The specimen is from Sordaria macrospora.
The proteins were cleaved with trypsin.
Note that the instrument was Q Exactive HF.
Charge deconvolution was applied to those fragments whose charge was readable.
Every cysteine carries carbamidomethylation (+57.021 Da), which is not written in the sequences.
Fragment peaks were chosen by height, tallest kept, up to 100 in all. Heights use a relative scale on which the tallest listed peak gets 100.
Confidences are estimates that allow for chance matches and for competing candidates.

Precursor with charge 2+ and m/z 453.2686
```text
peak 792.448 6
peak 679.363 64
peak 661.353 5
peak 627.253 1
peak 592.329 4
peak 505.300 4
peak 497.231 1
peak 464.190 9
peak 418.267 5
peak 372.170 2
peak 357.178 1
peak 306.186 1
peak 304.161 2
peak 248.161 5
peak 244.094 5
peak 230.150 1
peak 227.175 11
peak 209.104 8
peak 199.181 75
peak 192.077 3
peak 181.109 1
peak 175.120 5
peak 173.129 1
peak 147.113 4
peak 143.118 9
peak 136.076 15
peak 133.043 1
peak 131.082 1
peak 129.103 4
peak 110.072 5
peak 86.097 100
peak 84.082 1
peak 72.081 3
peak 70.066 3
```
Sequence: LISSSIGTK
P(correct): 99%
Modifications: none
Formula: C39H72N10O14
Mass error: -0.3 ppm
Bond coverage: 7 of 8
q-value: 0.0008
Ions assigned:
y1: 147.113
y2: 248.161
y4: 418.267
y5: 505.300
y6: 592.329
y7: 679.363
y8: 792.448
b2: 227.175
y1-H2O: 129.103
y2-H2O: 230.150
y7-H2O: 661.353
a2: 199.181
immonium K-NH3: 84.082
immonium L/I: 86.097